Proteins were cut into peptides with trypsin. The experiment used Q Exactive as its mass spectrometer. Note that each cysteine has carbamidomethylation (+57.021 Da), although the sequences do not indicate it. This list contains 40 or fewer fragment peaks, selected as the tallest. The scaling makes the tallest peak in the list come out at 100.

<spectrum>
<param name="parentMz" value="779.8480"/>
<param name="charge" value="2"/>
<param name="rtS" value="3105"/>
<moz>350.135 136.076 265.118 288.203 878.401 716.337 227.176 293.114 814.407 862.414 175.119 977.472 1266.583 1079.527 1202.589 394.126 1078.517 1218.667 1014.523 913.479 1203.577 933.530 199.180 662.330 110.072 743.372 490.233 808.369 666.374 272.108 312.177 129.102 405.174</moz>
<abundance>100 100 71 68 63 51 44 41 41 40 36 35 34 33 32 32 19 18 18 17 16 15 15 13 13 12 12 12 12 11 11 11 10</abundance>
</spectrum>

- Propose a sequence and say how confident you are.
  YEGMTVAEM(+15.99)QDLR (confidence 0.99)

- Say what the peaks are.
  175.119 y1; 288.203 y2; 878.401 y7; 977.472 y8; 1078.517 y9; 1266.583 y11; 293.114 b2; 350.135 b3; 743.372 y6-CH4SO; 814.407 y7-CH4SO; 913.479 y8-CH4SO; 1014.523 y9-CH4SO; 1202.589 y11-CH4SO; 265.118 a2; 136.076 Y immonium

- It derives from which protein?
  Large ribosomal subunit protein uL10 (rplJ, A1B013), residues 28 to 40.

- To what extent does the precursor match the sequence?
  Against the calculated m/z of 779.8474, the error is +0.7 ppm.